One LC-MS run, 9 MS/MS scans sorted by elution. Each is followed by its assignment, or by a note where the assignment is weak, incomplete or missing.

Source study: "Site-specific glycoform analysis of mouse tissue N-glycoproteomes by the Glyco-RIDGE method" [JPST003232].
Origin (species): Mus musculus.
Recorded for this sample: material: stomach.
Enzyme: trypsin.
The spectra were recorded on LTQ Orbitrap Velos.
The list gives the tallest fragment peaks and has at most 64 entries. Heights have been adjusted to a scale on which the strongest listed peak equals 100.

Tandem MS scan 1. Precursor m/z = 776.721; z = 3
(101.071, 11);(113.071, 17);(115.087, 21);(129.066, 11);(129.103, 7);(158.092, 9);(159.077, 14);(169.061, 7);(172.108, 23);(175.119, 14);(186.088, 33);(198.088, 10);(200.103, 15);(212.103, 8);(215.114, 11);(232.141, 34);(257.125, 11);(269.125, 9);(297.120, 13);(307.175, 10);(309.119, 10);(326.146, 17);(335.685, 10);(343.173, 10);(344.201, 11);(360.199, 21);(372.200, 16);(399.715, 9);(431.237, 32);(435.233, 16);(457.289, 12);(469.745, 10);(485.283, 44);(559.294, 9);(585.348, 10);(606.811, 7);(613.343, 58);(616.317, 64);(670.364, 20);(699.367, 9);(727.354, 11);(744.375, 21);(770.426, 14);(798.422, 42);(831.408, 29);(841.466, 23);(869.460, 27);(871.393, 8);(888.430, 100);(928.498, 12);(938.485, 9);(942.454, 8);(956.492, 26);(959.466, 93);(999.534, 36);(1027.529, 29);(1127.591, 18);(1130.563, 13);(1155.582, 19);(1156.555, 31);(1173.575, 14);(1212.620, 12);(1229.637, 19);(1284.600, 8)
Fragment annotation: 101.07 [Q immonium] | 129.07 [int. GA] | 158.09 [y1-17] | 159.08 [int. AS] | 172.11 [int. QA-28] | 175.12 [y1] | 186.09 [int. QG] | 200.10 [int. QA] | 215.11 [y2-17] | 232.14 [y2] | 257.13 [int. GQA] | 307.18 [b6(2+)] | 335.69 [b7(2+)] | 343.17 [y3-17] | 344.20 [a4] | 360.20 [y3] | 372.20 [b4] | 399.72 [b8(2+)] | 431.24 [y4] | 435.23 [b9(2+)] | 457.29 [a5] | 469.75 [b10-18(2+)] | 485.28 [b5] | 559.29 [y5] | 585.35 [a6] | 613.34 [b6] | 616.32 [y6] | 670.36 [b7] | 727.35 [y7-17] | 744.38 [y7] | 770.43 [a8] | 798.42 [b8] | 831.41 [y8] | 841.47 [a9] | 869.46 [b9] | 888.43 [y9] | 928.50 [a10] | 938.49 [b10-18] | 956.49 [b10] | 959.47 [y10] | 999.53 [a11] | 1027.53 [b11] | 1284.60 [y13-17]
Interpretation: RSGALQGQASAQ[Deamidated]GRAGSQGQAQGR (confidence 85%) / RSGALQGQASAQGRAGSQGQAQGR at M+1 (confidence 5%)
Either deamidation, or the instrument picked a heavier isotope.
Modifications: deamidation on Q12
Neutral mass: 2327.141 Da

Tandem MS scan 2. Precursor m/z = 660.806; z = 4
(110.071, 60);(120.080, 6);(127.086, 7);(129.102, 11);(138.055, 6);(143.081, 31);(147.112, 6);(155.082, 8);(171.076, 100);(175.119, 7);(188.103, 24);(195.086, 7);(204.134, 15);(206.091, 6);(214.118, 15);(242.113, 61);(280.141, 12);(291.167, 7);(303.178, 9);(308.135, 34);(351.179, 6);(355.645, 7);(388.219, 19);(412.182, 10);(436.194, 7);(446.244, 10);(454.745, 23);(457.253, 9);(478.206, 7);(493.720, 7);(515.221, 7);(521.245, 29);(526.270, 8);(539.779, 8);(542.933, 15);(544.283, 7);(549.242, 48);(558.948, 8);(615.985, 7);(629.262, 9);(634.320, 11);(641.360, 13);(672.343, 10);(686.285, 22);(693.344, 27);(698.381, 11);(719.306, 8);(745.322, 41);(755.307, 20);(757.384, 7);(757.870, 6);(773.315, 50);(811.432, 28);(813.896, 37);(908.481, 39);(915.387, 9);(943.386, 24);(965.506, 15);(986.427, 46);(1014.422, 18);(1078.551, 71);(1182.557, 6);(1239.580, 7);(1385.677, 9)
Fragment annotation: 110.07 [H immonium] | 127.09 [int. GP-28] | 129.10 [y1-18] | 143.08 [int. P[Oxidation]G-28] | 147.11 [y1] | 155.08 [int. GP] | 171.08 [int. P[Oxidation]G] | 195.09 [int. GH] | 204.13 [y2] | 214.12 [y5-18(2+)] | 242.11 [int. P[Oxidation]GA] | 291.17 [y3] | 308.14 [int. P[Oxidation]GH] | 388.22 [y4] | 412.18 [int. P[Oxidation]GAP[Oxidation]G] | 454.75 [y10(2+)] | 478.21 [int. P[Oxidation]GHP[Oxidation]G] | 515.22 [b5] | 539.78 [y12(2+)] | 542.93 [y18(3+)] | 549.24 [int. P[Oxidation]GAP[Oxidation]GH] | 629.26 [b6] | 641.36 [y7] | 686.29 [b7] | 693.34 [y15(2+)] | 698.38 [y8] | 745.32 [a8] | 755.31 [b8-18] | 773.32 [b8] | 811.43 [y9] | 813.90 [y18(2+)] | 908.48 [y10] | 915.39 [b20(2+)] | 943.39 [b10] | 965.51 [y11] | 986.43 [a11] | 1014.42 [b11] | 1078.55 [y12] | 1385.68 [y15]
Interpretation: GDRGENGSP[Oxidation]GAP[Oxidation]GAP[Oxidation]GHP[Oxidation]GPP[Oxidation]GPVGPSGK (confidence 75%)
Neutral mass: 2639.195 Da

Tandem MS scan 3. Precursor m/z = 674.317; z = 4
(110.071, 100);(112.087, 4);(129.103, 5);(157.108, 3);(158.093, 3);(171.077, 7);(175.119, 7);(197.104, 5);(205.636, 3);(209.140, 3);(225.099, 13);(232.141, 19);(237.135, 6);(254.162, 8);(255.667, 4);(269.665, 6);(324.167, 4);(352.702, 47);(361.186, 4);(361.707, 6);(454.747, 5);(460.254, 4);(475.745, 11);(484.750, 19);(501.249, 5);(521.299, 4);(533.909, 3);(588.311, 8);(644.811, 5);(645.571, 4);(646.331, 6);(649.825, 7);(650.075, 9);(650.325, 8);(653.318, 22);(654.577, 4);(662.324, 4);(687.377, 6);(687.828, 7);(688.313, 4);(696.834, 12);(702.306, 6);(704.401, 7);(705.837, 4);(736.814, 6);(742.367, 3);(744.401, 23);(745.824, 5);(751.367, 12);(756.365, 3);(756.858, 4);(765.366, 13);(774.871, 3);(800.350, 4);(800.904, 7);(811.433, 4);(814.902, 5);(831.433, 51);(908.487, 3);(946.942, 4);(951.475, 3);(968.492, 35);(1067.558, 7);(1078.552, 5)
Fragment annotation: 110.07 [H immonium] | 112.09 [R-17 immonium] | 157.11 [y1-18] | 158.09 [y1-17] | 175.12 [y1] | 197.10 [int. SH-28] | 205.64 [b3(2+)] | 225.10 [int. SH] | 232.14 [y2] | 237.14 [b2-17] | 254.16 [b2] | 269.67 [b4(2+)] | 324.17 [int. SHV] | 352.70 [b6-98(2+)] | 361.19 [y3] | 460.25 [y4] | 475.75 [y9-18(2+)] | 484.75 [y9(2+)] | 521.30 [b4-17] | 588.31 [y5] | 646.33 [y12(2+)] | 649.83 [prec-98(4+)] | 650.08 [prec-98(4+) 13C] | 650.33 [prec-98(4+) 13C2] | 653.32 [b12-98(2+)] | 687.38 [y6] | 696.83 [b13-98(2+)] | 702.31 [b12(2+)] | 704.40 [b6-98] | 736.81 [b13-18(2+)] | 744.40 [y7] | 745.82 [b13(2+)] | 765.37 [b14-98(2+)] | 814.90 [b15-98(2+)] | 831.43 [y8] | 946.94 [y18(2+)] | 968.49 [y9] | 1067.56 [y10]
Interpretation: RPRQPS[Phospho]PSQSSDSHVHSGVQVEGR (confidence 85%)
Modifications: phosphorylation on S6
From protein: Truncated profilaggrin/filaggrin flaky tail mutant form (Flg, C1KG51)
Neutral mass: 2693.239 Da
Specificity: one end was not made by the enzyme

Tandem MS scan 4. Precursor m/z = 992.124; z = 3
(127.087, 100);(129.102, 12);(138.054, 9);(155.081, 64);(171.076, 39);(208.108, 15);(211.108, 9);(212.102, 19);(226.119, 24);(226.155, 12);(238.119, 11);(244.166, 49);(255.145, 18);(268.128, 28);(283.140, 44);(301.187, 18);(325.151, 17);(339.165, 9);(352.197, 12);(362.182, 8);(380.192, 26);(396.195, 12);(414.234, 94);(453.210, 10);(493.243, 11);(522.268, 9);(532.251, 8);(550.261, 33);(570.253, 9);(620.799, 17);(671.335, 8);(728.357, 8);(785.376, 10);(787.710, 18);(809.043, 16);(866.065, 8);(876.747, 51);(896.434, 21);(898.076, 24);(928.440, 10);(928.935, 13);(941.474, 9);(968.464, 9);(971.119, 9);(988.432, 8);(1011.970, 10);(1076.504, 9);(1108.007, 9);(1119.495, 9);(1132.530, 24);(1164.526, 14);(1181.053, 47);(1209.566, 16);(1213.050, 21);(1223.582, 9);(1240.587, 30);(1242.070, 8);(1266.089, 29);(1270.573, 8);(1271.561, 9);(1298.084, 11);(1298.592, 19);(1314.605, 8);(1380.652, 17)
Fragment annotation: 127.09 [a2] | 129.10 [y1-18] | 155.08 [b2] | 171.08 [int. P[Oxidation]G] | 208.11 [b3-18] | 211.11 [int. PP[Oxidation]] | 226.12 [b3] | 226.16 [y2-18] | 244.17 [y2] | 255.15 [a4] | 268.13 [int. GPP[Oxidation]] | 283.14 [b4] | 301.19 [y3] | 325.15 [int. GPP[Oxidation]G] | 339.17 [int. AGPP[Oxidation]] | 352.20 [a5] | 362.18 [b5-18] | 380.19 [b5] | 414.23 [y4] | 493.24 [b6] | 522.27 [a7] | 532.25 [b7-18] | 550.26 [b7] | 620.80 [y13(2+)] | 671.34 [y7] | 728.36 [y8] | 785.38 [y9] | 896.43 [y19-64(2+)] | 928.44 [y19(2+)] | 928.94 [y19(2+) 13C] | 941.47 [y10] | 1108.01 [y24(2+)] | 1132.53 [y25-64(2+)] | 1164.53 [y25(2+)] | 1181.05 [y26-64(2+)] | 1213.05 [y26(2+)] | 1240.59 [y13] | 1266.09 [y28-64(2+)] | 1271.56 [b16-18] | 1298.08 [y28(2+)] | 1298.59 [y28(2+) 13C] | 1380.65 [y15-64]
Interpretation: GPAGPP[Oxidation]GPP[Oxidation]GASGSP[Oxidation]GLQGM[Oxidation]P[Oxidation]GERGGP[Oxidation]GSP[Oxidation]GPK (confidence 75%)
Neutral mass: 2973.350 Da

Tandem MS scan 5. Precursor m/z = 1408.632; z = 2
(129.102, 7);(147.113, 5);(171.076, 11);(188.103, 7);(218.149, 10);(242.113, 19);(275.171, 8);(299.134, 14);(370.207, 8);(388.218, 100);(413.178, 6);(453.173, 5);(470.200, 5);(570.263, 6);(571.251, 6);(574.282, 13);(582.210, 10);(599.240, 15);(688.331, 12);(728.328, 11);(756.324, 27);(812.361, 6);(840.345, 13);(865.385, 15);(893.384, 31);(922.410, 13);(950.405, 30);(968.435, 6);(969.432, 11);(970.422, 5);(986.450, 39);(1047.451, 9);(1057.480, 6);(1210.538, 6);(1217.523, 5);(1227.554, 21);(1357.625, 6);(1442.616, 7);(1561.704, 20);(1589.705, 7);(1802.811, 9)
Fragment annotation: 129.10 [y1-18] | 147.11 [y1] | 171.08 [int. GP[Oxidation]] | 218.15 [y2] | 242.11 [int. P[Oxidation]GA] | 275.17 [y3] | 299.13 [int. P[Oxidation]GQ] | 370.21 [y4-18] | 388.22 [y4] | 413.18 [int. P[Oxidation]GQN] | 470.20 [int. P[Oxidation]GQNG] | 570.26 [b6] | 574.28 [y6] | 599.24 [int. P[Oxidation]GQNGE] | 688.33 [y7] | 728.33 [a8] | 756.32 [b8] | 865.39 [a9] | 893.38 [b9] | 922.41 [a10] | 950.41 [b10] | 968.44 [y10-18] | 969.43 [y10-17] | 986.45 [y10] | 1047.45 [b11] | 1057.48 [y11] | 1210.54 [y13-17] | 1217.52 [b13] | 1227.55 [y13] | 1442.62 [b16] | 1561.70 [a17] | 1589.71 [b17]
Interpretation: GGP[Oxidation]GERGEHGPP[Oxidation]GPAGFP[Oxidation]GAP[Oxidation]GQNGEP[Oxidation]GAK (confidence 65%)
Neutral mass: 2815.249 Da

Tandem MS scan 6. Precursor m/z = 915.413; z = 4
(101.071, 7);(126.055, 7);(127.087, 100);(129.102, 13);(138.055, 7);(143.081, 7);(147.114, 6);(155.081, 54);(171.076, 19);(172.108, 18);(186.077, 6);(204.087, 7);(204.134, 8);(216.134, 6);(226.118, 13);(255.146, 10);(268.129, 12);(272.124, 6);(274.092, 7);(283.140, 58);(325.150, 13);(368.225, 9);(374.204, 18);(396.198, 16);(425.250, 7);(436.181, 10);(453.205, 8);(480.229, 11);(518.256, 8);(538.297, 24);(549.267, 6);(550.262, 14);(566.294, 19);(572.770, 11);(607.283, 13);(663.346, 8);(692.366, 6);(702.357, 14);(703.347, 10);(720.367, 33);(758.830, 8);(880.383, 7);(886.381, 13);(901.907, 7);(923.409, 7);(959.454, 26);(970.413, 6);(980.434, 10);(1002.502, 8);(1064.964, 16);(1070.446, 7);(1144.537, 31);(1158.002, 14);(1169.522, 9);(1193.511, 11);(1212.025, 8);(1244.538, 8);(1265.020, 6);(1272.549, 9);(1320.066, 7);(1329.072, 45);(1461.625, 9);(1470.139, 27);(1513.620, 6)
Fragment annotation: 101.07 [Q immonium] | 127.09 [a2] | 129.10 [y1-18] | 143.08 [int. P[Oxidation]G-28] | 147.11 [y1] | 155.08 [b2] | 171.08 [int. P[Oxidation]G] | 204.13 [y2] | 226.12 [int. PQ] | 268.13 [b3] | 272.12 [int. P[Oxidation]GT] | 283.14 [int. GPQ] | 325.15 [b4] | 374.20 [y4] | 453.21 [int. P[Oxidation]GPQG] | 480.23 [y10(2+)] | 518.26 [y6] | 550.26 [b6] | 566.29 [int. P[Oxidation]GPQGL] | 572.77 [y12(2+)] | 607.28 [b7] | 702.36 [b8-18] | 703.35 [b8-17] | 720.37 [b8] | 758.83 [y16(2+)] | 886.38 [y28(3+)] | 959.45 [y10] | 980.43 [y31(3+)] | 1002.50 [b11] | 1064.96 [y22(2+)] | 1144.54 [y12] | 1158.00 [y24(2+)] | 1193.51 [y25(2+)] | 1272.55 [y27(2+)] | 1320.07 [y28-18(2+)] | 1329.07 [y28(2+)] | 1461.63 [y31-17(2+)] | 1470.14 [y31(2+)]
Interpretation: GPP[Oxidation]GPQGLPGQP[Oxidation]GTAGEP[Oxidation]GRDGNP[Oxidation]GSDGQP[Oxidation]GRDGSP[Oxidation]GGK (confidence 35%)
Neutral mass: 3657.623 Da

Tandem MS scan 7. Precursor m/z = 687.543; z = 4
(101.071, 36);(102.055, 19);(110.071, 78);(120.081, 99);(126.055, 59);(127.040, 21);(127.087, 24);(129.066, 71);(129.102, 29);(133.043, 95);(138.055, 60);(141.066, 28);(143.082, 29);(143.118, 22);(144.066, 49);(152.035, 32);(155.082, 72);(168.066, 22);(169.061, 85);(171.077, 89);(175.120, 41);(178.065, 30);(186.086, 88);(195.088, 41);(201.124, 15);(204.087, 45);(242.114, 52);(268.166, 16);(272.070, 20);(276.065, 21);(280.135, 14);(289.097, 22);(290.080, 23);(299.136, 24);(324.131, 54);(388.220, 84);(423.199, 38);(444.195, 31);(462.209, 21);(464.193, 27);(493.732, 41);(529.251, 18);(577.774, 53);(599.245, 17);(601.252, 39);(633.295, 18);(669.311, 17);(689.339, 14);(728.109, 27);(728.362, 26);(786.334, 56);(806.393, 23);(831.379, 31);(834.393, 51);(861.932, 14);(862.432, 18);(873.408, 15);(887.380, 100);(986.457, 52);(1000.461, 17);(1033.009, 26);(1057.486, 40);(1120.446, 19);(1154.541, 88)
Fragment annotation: 101.07 [Q immonium] | 102.06 [E immonium] | 110.07 [H immonium] | 133.04 [C(cam) immonium] | 169.06 [b2-17] | 175.12 [y1] | 186.09 [b2] | 268.17 [int. PGI] | 444.20 [y7(2+)] | 464.19 [y3] | 529.25 [y9(2+)] | 577.77 [y10(2+)] | 601.25 [y4] | 633.30 [y11-17(2+)] | 786.33 [y6] | 831.38 [b7] | 887.38 [y7] | 1000.46 [y8] | 1057.49 [y9] | 1154.54 [y10]
Interpretation: GQC[Carbamidomethyl]DIRTGQC[Carbamidomethyl]EC[Carbamidomethyl]QPGITGQHC[Carbamidomethyl]ER (confidence 90%)
Modifications: carbamidomethylation on C3, carbamidomethylation on C10, carbamidomethylation on C12 and carbamidomethylation on C21
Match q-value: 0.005
From protein: Laminin subunit gamma-1 (Lamc1, P02468)
Neutral mass: 2746.143 Da
Specificity: one end was not made by the enzyme

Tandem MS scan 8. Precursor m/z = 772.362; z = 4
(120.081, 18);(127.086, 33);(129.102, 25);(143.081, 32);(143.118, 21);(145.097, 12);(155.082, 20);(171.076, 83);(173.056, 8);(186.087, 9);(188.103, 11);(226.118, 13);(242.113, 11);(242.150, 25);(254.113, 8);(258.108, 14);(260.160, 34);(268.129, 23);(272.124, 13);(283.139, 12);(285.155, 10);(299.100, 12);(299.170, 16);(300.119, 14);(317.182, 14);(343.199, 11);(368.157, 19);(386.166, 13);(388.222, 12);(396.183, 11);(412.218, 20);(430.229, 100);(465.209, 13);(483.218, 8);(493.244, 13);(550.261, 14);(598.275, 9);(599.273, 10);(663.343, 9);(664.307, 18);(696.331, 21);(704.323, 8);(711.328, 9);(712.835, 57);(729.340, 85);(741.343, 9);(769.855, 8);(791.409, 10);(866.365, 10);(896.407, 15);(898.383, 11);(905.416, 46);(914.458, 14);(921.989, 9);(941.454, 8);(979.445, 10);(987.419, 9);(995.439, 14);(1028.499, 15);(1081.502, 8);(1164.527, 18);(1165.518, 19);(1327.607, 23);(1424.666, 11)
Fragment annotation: 127.09 [int. GP-28] | 129.10 [y1-18] | 143.08 [int. P[Oxidation]G-28] | 155.08 [int. GP] | 171.08 [int. P[Oxidation]G] | 173.06 [b2] | 186.09 [int. QG] | 226.12 [int. PQ] | 242.11 [int. SGP] | 242.15 [y2-18] | 254.11 [int. P[Oxidation]GT-18] | 260.16 [y2] | 268.13 [int. GPP[Oxidation]] | 272.12 [int. P[Oxidation]GT] | 283.14 [int. GPQ] | 299.10 [b4-18] | 299.17 [y3-18] | 300.12 [int. P[Oxidation]GE] | 317.18 [y3] | 386.17 [int. P[Oxidation]GTGG] | 412.22 [y4-18] | 430.23 [y4] | 483.22 [int. P[Oxidation]GTGGP] | 550.26 [int. PP[Oxidation]GPQG] | 598.28 [y6-18] | 599.27 [y6-17] | 664.31 [y13(2+)] | 704.32 [y14-17(2+)] | 711.33 [y7-18] | 712.84 [y14(2+)] | 729.34 [y7] | 741.34 [y15(2+)] | 769.86 [y16(2+)] | 866.37 [b10] | 896.41 [y19-18(2+)] | 905.42 [y19(2+)] | 914.46 [y9] | 979.45 [b11] | 1028.50 [y10] | 1164.53 [b13] | 1327.61 [y13] | 1424.67 [y14]
Interpretation: GDSGPP[Oxidation]GPQGLQGIP[Oxidation]GTGGPP[Oxidation]GENGKP[Oxidation]GEP[Oxidation]GP[Oxidation]K (confidence 35%)
Neutral mass: 3085.419 Da

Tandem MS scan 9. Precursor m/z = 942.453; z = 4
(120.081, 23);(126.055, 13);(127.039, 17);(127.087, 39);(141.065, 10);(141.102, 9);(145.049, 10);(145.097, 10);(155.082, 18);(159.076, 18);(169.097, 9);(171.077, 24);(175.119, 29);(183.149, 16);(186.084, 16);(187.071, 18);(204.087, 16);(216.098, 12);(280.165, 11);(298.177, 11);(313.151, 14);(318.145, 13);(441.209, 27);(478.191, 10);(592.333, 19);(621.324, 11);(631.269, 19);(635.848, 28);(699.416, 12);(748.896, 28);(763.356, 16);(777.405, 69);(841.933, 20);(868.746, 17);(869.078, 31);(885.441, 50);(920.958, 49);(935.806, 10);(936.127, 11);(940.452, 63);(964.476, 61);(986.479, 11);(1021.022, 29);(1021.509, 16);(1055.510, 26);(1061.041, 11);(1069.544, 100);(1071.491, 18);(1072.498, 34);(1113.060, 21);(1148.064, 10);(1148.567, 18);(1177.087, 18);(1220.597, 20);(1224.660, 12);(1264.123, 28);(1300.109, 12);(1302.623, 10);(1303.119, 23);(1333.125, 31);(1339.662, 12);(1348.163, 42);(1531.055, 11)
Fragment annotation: 127.09 [int. GP-28] | 141.07 [int. AS-18] | 141.10 [int. PA-28] | 155.08 [int. GP] | 159.08 [int. AS] | 169.10 [int. PA] | 175.12 [y1] | 186.08 [b2] | 187.07 [int. EG] | 216.10 [int. SQ] | 280.17 [int. SPL-18] | 298.18 [int. SPL] | 313.15 [int. PSQ] | 441.21 [int. PSQQ] | 592.33 [y12(2+)] | 631.27 [b6] | 635.85 [y13(2+)] | 699.42 [y7] | 748.90 [y15(2+)] | 777.41 [y16(2+)] | 841.93 [y17(2+)] | 885.44 [y18(2+)] | 920.96 [y19(2+)] | 964.48 [y20(2+)] | 1021.02 [y21(2+)] | 1061.04 [y22-17(2+)] | 1069.54 [y22(2+)] | 1113.06 [y23(2+)] | 1148.57 [y24(2+)] | 1177.09 [y25(2+)] | 1220.60 [y26(2+)] | 1264.12 [y27(2+)] | 1339.66 [y29-17(2+)] | 1348.16 [y29(2+)]
Interpretation: ANSTQEPSQQPASSGASPLSASEGPESPGSSRPSVAGLR at M+1 (confidence 99%)
Modifications: none
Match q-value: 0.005
From protein: PDZ and LIM domain protein 5 (Pdlim5, Q8CI51)
Neutral mass: 3765.783 Da (M+1 peak)